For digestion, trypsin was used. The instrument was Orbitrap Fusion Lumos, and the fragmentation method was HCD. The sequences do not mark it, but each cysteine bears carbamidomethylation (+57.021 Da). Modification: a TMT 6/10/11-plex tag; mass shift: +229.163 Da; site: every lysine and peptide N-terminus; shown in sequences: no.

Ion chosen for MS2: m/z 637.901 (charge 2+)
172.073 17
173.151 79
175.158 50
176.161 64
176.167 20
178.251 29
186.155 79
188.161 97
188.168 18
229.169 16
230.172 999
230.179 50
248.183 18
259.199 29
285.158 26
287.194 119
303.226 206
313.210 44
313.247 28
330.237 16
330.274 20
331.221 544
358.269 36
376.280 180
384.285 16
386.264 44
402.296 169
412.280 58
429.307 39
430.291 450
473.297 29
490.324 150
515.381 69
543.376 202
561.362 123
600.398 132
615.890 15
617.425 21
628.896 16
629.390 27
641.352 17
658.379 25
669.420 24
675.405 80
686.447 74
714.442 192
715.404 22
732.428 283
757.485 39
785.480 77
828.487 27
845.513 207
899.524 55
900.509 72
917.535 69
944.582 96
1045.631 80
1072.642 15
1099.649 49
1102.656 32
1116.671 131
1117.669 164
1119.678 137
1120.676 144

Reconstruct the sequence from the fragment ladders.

Precursor (2+) at m/z 637.901: neutral mass 1273.787 Da.

The y series is read from the C-terminus and starts from water plus a proton (19.018):
y1 376.280: +357.262 = K(+229.16)
y2 490.324: +114.044 = N
y3 561.362: +71.038 = A
y4 675.405: +114.043 = N
y5 732.428: +57.023 = G
y6 845.513: +113.085 = L/I
y7 944.582: +99.069 = V
Between the last y ion and the whole peptide (MH+): 330.21 = T with the terminal +229.16

b ions read from the N-terminal end; the starting point is a proton (1.007):
b1 331.221: +330.214 = T with the terminal +229.16
b2 430.291: +99.070 = V
b3 543.376: +113.085 = L/I
b4 600.398: +57.022 = G
b5 714.442: +114.044 = N
b6 785.480: +71.038 = A
b7 899.524: +114.044 = N
Last b -> MH+ - H2O (whole peptide): 357.26 = K(+229.16)

Record: peptide TVLGNANK, matched; mass 1273.776 Da, calculated. The steps do not tell L from I, so the letters chosen there are not shown by the ladders.

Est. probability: 0.99
Fragment ions: GN internal (172.07), cleaved tag (230.17), LGN internal (285.16), a1 (303.23), b1 (331.22), y1-H2O (358.27), y1 (376.28), a2 (402.30), b2-H2O (412.28), b2 (430.29), y2-NH3 (473.30), y2 (490.32), a3 (515.38), b3 (543.38), y3 (561.36), b4 (600.40), precursor-H2O(2+) (628.90), precursor-NH3(2+) (629.39), y4-NH3 (658.38), y4 (675.41), a5 (686.45), b5 (714.44), y5-NH3 (715.40), y5 (732.43), a6 (757.49), b6 (785.48), y6-NH3 (828.49), y6 (845.51), b7 (899.52), y7 (944.58)